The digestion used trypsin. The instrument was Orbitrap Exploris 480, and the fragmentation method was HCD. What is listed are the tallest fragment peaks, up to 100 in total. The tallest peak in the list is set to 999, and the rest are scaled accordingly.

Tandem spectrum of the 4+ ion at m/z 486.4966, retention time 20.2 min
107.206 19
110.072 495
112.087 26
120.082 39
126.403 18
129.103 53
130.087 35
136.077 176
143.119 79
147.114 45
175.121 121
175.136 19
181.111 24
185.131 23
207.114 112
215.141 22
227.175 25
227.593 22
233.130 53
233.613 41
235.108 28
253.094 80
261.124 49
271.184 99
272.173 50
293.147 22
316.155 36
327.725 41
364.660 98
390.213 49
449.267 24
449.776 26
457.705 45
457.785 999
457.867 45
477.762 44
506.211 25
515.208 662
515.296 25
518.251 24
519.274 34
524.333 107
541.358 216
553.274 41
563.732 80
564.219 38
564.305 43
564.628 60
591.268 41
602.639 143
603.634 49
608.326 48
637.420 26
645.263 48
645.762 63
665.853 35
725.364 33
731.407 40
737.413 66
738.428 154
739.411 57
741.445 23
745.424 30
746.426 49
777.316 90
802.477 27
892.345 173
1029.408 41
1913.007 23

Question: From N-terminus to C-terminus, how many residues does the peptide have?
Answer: It has 16 residues.

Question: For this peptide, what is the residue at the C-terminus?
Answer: Arginine [R].

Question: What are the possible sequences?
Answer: HDGRFDGEDPYLPLRR, 0.99

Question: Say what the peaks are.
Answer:
175.12 → y1
541.36 → y4
271.18 → y4²⁺
327.73 → y5²⁺
457.79 → y7²⁺
515.30 → y8²⁺
608.33 → y10²⁺
665.85 → y11²⁺
602.64 → y15³⁺
253.09 → b2
233.61 → b4²⁺
364.66 → b6²⁺
1029.41 → b9
515.21 → b9²⁺
563.73 → b10²⁺
645.26 → b11²⁺
524.33 → y4-NH3
637.42 → y5-NH3
449.27 → y7-NH3²⁺
233.13 → internal PY-CO
261.12 → internal PY
110.07 → imm H
112.09 → imm R-NH3
120.08 → imm F
136.08 → imm Y
645.76 → b11²⁺ M+1

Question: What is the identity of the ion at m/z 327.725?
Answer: Peak at m/z 327.725, assigned y5²⁺: the last 5 residues (LPLRR), charge 2+.

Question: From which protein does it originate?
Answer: Methyltransferase type 11 (C3Y92_16485, A0A4V0YR67, Solidesulfovibrio carbinolicus), residues 385 to 400.

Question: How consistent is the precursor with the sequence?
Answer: Taking 486.4934 as the calculated m/z, the error equals +6.5 ppm.